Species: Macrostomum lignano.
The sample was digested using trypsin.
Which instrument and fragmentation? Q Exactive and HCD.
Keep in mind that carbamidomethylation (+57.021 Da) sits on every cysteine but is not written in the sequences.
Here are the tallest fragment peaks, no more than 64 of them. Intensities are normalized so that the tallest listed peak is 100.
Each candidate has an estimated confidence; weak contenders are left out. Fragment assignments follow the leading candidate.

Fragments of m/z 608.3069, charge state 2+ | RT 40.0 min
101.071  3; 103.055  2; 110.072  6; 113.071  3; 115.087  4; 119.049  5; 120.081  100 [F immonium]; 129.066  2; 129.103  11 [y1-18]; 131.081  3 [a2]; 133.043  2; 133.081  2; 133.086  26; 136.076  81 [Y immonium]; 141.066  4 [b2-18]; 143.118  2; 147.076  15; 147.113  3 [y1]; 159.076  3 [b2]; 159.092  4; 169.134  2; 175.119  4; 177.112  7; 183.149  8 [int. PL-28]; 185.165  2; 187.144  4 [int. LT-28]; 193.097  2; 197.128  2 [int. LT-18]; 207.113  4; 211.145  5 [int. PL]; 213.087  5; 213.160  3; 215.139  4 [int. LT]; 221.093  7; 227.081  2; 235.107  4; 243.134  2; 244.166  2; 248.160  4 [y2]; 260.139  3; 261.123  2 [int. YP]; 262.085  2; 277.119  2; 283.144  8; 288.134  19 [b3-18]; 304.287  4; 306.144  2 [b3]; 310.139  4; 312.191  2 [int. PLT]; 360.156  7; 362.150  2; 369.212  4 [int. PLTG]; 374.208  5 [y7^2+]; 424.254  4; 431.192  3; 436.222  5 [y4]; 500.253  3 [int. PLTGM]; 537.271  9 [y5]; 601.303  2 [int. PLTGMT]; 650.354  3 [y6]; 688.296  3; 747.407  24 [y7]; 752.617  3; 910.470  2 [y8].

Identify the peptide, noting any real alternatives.
GTFYPLTGMTK, 0.99